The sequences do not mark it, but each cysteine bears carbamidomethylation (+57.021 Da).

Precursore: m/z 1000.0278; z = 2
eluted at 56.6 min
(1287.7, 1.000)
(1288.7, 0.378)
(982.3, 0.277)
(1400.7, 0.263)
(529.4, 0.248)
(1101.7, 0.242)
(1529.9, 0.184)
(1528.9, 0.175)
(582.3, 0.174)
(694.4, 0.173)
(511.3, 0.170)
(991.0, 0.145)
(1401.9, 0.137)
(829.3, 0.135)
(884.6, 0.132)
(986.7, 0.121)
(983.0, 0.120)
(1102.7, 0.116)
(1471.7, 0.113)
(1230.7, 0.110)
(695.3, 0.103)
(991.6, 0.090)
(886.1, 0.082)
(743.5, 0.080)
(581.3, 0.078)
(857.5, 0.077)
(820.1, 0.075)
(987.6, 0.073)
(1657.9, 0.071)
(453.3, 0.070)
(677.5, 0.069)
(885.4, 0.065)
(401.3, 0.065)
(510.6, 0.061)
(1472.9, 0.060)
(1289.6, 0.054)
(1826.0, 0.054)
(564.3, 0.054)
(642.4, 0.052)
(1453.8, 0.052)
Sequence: QTIQGAIGEDENTIQLLR
Assignment confidence: secure, 99%
Modified residues: none
Elemental formula: C84H143N25O31
Calculated monoisotopic mass: 1998.0382 Da
Precursor error: +1.4 ppm
Protein: Uncharacterized protein (Tb05.6E7.850, Q57U79)
Location: 694-711
Species: Trypanosoma brucei
Precursor neutral mass: 1998.041 Da
Order not shown by the fragments: Q1-T2, L16-R18
Explained peaks: 1287.7 is y11, 1288.7 is y11 M+1, 1400.7 is y12, 529.4 is y4, 1101.7 is y9, 1529.9 is y14 M+1, 1528.9 is y14, 582.3 is b6-NH3, 694.4 is b7-H2O, 511.3 is b5-NH3 or y4-H2O, 991.0 is precursor-H2O(2+), 1401.9 is y12 M+1, 829.3 is y15(2+), 986.7 is y8, 1102.7 is y9 M+1, 1471.7 is y13, 1230.7 is y10, 743.5 is y6, 581.3 is b6-H2O, 857.5 is y7, 820.1 is y15-H2O(2+), 987.6 is y8 M+1, 453.3 is b4-H2O, 885.4 is y16(2+), 401.3 is y3, 1472.9 is y13 M+1, 642.4 is y5

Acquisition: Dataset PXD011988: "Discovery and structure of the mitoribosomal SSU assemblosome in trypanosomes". The analysed material came from Trypanosoma brucei brucei TREU927. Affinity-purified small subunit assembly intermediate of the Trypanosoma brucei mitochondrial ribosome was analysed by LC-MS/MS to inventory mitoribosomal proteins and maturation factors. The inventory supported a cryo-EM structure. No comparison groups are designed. The proteins had been digested by trypsin. Acquisition instrument: LTQ Orbitrap Elite. Fragments were measured at unit resolution, so match them within 0.5 m/z.